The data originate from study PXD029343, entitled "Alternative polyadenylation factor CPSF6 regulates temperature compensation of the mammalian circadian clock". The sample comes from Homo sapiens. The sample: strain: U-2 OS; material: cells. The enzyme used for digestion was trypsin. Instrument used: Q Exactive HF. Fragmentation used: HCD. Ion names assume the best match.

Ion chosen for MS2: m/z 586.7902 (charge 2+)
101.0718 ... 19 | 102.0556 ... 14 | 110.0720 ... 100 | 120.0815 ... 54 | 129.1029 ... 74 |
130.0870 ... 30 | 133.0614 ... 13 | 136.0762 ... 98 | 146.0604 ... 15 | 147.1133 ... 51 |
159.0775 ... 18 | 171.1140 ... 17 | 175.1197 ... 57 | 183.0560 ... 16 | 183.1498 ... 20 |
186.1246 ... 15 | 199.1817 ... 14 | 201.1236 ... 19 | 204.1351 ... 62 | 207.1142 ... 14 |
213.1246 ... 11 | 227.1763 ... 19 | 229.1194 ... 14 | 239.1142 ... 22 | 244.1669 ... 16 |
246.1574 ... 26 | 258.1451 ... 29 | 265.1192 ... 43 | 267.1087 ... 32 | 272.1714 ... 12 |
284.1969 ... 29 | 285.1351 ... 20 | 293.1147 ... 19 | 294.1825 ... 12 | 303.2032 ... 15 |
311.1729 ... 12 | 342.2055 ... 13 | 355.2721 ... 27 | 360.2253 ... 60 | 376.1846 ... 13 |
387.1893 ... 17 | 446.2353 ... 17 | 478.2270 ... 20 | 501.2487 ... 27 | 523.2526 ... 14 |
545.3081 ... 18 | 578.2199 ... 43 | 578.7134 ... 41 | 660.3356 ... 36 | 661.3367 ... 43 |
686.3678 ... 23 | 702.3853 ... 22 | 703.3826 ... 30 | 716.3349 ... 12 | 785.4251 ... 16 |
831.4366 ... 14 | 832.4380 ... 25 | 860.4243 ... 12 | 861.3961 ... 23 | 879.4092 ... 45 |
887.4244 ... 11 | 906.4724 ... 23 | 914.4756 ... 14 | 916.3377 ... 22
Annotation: 102.0556 (imm(E)); 110.0720 (imm(H)); 120.0815 (imm(F)); 129.1029 (y1-H2O); 130.0870 (y1-NH3); 147.1133 (y1); 186.1246 (y2-H2O); 204.1351 (y2); 239.1142 (a2); 267.1087 (b2); 376.1846 (y4); 702.3853 (y8); 831.4366 (y9-H2O); 906.4724 (y10)
Candidates, best first:
1) HEGFAAALGDGK (confidence 0.90)
Modifications: none
Matched intensity: 30%
Bond coverage: 5 of 11
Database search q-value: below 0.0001
Protein: Large ribosomal subunit protein bL20m (MRPL20, Q9BYC9)
Protein's organism: Homo sapiens
Observed mass: 1171.566 Da
Residues the ladder does not order: H1-E2, G3-F4, A5-L8, G9-D10